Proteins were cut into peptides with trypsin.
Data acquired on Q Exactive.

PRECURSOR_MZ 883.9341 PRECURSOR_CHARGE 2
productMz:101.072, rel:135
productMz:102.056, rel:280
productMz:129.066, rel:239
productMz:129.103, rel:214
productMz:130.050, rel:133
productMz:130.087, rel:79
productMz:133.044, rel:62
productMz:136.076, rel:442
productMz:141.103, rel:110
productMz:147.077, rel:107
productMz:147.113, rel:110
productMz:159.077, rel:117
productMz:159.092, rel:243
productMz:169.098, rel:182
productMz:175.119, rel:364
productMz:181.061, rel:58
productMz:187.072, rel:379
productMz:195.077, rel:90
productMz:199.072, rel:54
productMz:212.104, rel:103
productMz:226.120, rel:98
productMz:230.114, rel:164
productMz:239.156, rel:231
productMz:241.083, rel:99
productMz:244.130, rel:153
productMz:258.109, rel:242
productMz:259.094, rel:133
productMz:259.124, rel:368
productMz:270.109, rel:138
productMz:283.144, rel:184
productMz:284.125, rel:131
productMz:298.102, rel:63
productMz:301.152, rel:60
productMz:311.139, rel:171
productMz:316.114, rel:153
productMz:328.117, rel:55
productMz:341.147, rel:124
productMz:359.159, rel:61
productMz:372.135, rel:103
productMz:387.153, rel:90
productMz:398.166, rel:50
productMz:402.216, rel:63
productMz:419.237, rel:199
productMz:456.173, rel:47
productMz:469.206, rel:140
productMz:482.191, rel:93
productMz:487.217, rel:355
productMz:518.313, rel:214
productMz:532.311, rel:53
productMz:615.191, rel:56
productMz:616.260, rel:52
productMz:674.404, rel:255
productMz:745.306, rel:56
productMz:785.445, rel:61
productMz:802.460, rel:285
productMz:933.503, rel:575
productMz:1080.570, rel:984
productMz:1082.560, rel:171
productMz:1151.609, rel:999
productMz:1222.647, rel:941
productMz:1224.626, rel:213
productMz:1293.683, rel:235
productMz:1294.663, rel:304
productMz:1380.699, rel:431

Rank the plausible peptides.
AGEESAAAFMQGVVMIR - near certain

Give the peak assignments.
175.119  y1
518.313  y4
674.404  y6
802.460  y7
933.503  y8
1080.570  y9
1151.609  y10
1222.647  y11
1293.683  y12
129.066  b2
258.109  b3
387.153  b4
616.260  b7
402.216  y3-NH3
456.173  b5-H2O
101.072  a2
230.114  a3
359.159  a4
159.077  SA internal
187.072  GE internal
241.083  EE-H2O internal
259.094  EE internal
298.102  GEE-H2O internal
301.152  SAAA internal
316.114  GEE internal
102.056  imm E

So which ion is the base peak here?
Peak m/z 1151.609 -> y10: the last 10 residues (AFMQGVVMIR), charge 1+.

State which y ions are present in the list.
y1, y4, y6, y7, y8, y9, y10, y11 and y12.